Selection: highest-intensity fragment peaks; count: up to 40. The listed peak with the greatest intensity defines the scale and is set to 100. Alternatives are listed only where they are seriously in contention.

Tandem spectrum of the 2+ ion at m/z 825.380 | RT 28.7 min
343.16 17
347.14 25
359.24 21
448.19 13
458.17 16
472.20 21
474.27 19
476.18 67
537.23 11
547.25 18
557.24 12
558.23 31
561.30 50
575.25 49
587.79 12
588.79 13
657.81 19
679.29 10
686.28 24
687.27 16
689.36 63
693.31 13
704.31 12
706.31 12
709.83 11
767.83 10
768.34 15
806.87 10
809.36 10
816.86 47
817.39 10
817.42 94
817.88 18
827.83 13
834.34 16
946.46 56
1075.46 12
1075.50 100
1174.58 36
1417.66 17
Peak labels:
y3+ +AIR: 359.24
y4+ +D: 474.27
y5+ +S: 561.30
y6+ +Q: 689.36
y7+ +Q: 817.42
y8+ +E: 946.46
y9+ +E: 1075.50
y10+ +V: 1174.58
y10++: 587.79
b3+ +[Carbamidomethyl]-AMS: 347.14
b4+ +E: 476.18
b5+ +V: 575.25
b4-H2O+: 458.17
b5-H2O+: 557.24
b6-H2O+: 686.28
a4+: 448.19
a5+: 547.25
parent-NH3++: 816.86
First choice: [Carbamidomethyl]-AMSEVEEQQSDAIR, 55% / AM[Carbamidomethyl]SEVEEQQSDAIR, 15% / other, 30%

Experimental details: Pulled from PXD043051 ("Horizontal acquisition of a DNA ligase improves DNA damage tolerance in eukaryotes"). The sample comes from Adineta vaga. Digestion protease: trypsin. Run on timsTOF Pro.